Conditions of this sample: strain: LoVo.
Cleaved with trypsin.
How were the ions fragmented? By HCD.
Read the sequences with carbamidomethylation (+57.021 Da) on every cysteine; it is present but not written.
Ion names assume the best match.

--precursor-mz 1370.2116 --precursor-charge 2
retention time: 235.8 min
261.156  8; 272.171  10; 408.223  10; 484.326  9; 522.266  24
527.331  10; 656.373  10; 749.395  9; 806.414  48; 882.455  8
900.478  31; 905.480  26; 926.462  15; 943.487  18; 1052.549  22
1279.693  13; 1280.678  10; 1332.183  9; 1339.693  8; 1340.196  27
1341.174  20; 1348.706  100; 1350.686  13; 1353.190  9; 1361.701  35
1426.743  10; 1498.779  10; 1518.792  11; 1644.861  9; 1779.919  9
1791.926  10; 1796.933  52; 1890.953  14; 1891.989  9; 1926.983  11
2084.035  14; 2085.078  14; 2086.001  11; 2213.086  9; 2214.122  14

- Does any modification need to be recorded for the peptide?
  Modified: yes (carbamylation on the N-terminus).

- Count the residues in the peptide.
  It contains 24 residues.

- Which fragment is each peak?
  261.16: y2 +NK; 408.22: y3 +F; 522.27: y4 +N; 749.40: y6 +NL; 806.41: y7 +G; 905.48: y8 +V; 1052.55: y9 +F; 1279.69: y11 +NL; 1426.74: y12 +F; 1796.93: y16; 2084.04: y19 +GTE; 2213.09: y20 +E; 527.33: b4; 656.37: b5 +E; 943.49: b8 +GTE; 1779.92: y16-NH3; 926.46: b8-NH3; 272.17: a2; 1361.70: parent-NH3++

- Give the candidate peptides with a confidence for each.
  (carb)-KQKVEGTEPTTAFNLFVGNLNFNK, probability 99%